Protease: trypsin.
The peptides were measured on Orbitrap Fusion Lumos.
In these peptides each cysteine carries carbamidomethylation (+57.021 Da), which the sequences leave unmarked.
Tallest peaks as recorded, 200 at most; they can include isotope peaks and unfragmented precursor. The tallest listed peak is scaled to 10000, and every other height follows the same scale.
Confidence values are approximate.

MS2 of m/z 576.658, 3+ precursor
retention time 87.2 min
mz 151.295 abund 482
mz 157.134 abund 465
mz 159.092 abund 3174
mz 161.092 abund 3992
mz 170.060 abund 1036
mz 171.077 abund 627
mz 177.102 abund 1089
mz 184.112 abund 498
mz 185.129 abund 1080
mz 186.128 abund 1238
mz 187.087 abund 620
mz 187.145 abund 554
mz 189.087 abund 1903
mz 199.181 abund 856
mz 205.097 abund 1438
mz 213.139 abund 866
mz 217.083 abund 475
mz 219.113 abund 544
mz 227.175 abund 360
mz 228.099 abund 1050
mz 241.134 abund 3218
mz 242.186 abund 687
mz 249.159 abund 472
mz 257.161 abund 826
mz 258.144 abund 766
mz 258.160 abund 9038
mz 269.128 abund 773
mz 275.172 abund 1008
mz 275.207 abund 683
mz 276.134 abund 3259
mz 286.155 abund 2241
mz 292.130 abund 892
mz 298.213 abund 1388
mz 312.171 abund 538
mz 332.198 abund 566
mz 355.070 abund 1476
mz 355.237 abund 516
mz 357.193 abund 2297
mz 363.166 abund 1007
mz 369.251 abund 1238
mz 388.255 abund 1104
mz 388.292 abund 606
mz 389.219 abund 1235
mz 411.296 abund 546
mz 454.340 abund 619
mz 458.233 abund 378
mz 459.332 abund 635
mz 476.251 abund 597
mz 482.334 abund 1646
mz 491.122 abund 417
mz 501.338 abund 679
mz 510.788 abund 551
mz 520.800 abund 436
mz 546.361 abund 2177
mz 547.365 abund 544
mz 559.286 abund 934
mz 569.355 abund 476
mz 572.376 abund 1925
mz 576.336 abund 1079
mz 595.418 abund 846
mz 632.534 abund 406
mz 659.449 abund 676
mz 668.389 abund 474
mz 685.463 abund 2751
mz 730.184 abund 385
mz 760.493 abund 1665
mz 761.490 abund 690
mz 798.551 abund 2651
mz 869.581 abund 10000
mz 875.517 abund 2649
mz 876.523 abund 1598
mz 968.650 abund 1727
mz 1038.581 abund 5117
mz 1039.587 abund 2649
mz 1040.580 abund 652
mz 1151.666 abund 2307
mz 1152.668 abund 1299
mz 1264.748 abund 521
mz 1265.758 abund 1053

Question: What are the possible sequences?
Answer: TSGFALIYDTLSALKK
Match confidence: 99%
Alternative assignments: none in contention

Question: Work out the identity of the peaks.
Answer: y9 = 1038.581; a2 = 161.092; internal GFA = 276.134; y8 = 875.517; y9 iso1 = 1039.587; y10 = 1151.666; y5 = 546.361; b2 = 189.087; y7 = 760.493; y8 iso1 = 876.523; internal ALI = 298.213; y10 iso1 = 1152.668; internal GFAL = 389.219; b3-H2O = 228.099; internal SGFA = 363.166; b6-H2O = 559.286; internal SGF = 292.130; y7 iso1 = 761.490; y2 = 275.207; y6 = 659.449; y4 = 459.332; b2-H2O = 171.077; y3 = 388.292; internal FAL = 332.198; y9-H2O++ = 510.788; y5 iso1 = 547.365; y11 = 1264.748

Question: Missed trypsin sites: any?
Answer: 1; cleavage was missed after K15.